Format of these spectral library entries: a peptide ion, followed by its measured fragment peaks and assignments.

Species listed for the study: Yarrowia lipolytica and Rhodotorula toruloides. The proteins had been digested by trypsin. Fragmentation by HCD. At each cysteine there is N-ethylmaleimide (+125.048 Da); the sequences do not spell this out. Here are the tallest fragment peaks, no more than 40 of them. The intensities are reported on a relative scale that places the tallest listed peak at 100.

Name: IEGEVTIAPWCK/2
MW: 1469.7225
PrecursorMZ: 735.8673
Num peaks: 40
143.081 10
147.112 12 y(1)
173.091 9
178.312 13
183.149 14
201.087 15
201.123 9 internal-VT
214.118 14
215.138 48 a(2)
243.133 52 b(2)
300.155 10 b(3)
316.115 14 internal-EGE
343.161 17
375.169 16 y(2)
429.198 16 b(4)
519.278 13
634.667 16
658.301 90 y(4)
682.344 21
686.861 37
726.398 41
726.875 10
729.339 55 y(5)
783.391 23
842.424 23 y(6)
914.426 12
943.470 78 y(7)
951.483 16
962.473 11
1028.470 49
1042.538 44 y(8)
1091.538 11
1127.535 27
1161.575 16
1162.575 28
1228.603 100 y(10)
1256.569 10
1275.658 11
1357.641 20 y(11)
1372.711 17
ID confidence: 99%

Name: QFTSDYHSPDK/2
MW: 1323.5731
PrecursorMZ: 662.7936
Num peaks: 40
110.070 3 immonium H
129.102 5 y(1)-18
147.112 6 y(1)
175.119 3
178.317 11
215.976 3
230.128 5
231.111 10
248.138 17 a(2)
259.107 5 b(2)-17
276.133 8 b(2)
359.190 17 y(3)
360.154 8 b(3)-17
389.253 4
389.313 4
446.224 17 y(4)
474.708 6 y(8)(2+)
525.232 9 y(9)(2+)
561.225 4 b(5)-18
562.218 4 b(5)-17
583.286 9 y(5)
598.770 5 y(10)(2+)
619.338 4
644.178 10
644.784 19
645.276 21
653.788 98 precursor-18(2+)
654.280 100 precursor-17(2+)
691.263 6
724.292 3 b(6)-18
746.344 14 y(6)
861.369 10 y(7)
862.341 7 b(7)-17
948.402 26 y(8)
949.371 7 b(8)-17
1031.448 5 y(9)-18
1049.453 39 y(9)
1122.395 3
1161.439 5 b(10)-17
1196.503 5 y(10)
ID confidence: 99%